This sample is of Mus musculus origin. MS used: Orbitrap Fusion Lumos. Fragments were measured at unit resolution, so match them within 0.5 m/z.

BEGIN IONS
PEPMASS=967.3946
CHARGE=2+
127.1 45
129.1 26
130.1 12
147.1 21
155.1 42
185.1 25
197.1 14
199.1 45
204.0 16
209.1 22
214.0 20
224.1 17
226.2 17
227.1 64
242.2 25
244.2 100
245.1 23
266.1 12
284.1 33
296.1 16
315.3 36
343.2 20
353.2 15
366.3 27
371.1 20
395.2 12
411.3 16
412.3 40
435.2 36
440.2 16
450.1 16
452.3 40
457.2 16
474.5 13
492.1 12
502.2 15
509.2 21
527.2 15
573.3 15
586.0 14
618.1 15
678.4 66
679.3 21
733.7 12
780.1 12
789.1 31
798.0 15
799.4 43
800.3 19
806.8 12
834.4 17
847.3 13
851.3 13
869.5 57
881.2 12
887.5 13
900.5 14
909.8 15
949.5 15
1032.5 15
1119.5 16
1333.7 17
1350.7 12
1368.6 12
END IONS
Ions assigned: y1 = 147.1, y2 = 244.2, y3 = 315.3, y4 = 452.3, y6 = 678.4, b2 = 155.1, b3 = 242.2, y1-H2O = 129.1, y2-H2O = 226.2, y2-NH3 = 227.1, y4-NH3 = 435.2, y8-H3PO4 = 834.4, y14-H3PO4 = 1368.6, y16-H3PO4++ = 798.0, b3-H2O = 224.1, b5-H2O = 450.1, a2 = 127.1, a3 = 214.0, a5 = 440.2, y6 iso1 = 679.3
Ranking:
  GPSPEGSSSSESS[+79.9663]PEHAPK - 0.80
  GPSPEGSSSSES[+79.9663]SPEHAPK - 0.05
Taxon: Mus musculus
Observed mass: 1932.775 Da